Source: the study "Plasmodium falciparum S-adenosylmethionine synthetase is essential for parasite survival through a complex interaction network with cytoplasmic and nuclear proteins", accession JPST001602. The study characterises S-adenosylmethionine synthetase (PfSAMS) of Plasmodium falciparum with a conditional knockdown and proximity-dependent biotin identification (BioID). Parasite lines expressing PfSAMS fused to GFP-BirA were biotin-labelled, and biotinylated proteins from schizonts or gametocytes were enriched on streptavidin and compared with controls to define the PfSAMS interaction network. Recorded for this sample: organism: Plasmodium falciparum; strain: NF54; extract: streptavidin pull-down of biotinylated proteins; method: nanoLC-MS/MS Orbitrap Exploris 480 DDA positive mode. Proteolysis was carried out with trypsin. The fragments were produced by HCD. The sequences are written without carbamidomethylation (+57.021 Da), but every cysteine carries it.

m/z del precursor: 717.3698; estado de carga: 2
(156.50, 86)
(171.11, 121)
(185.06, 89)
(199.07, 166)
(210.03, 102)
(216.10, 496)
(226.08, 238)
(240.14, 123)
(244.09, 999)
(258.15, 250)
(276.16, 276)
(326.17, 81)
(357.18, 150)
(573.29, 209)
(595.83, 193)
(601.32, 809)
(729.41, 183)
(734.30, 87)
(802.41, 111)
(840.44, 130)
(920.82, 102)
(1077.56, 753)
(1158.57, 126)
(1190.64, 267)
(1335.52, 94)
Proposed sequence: NEIGYQKPLDEK
Chance of being right: 0.90
Formula: C63H100N16O22
Calculated mass: 1432.7198 Da
Error: +3.7 ppm
Intensity explained: 81%
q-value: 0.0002
Precursor neutral mass: 1432.725 Da
Stretches of unproven order: N1-E2, G4-Q6, P8-D10, E11-K12
Ions assigned:
| m/z | ion |
|---|---|
| 171.11 | IG internal |
| 216.10 | a2 |
| 226.08 | b2-H2O |
| 244.09 | b2 |
| 258.15 | y2-H2O |
| 276.16 | y2 |
| 326.17 | PLD internal |
| 357.18 | b3 |
| 595.83 | y10²⁺ |
| 601.32 | y5 |
| 729.41 | y6 |
| 840.44 | y7-NH3 |
| 1077.56 | y9 |
| 1158.57 | b10 |
| 1190.64 | y10 |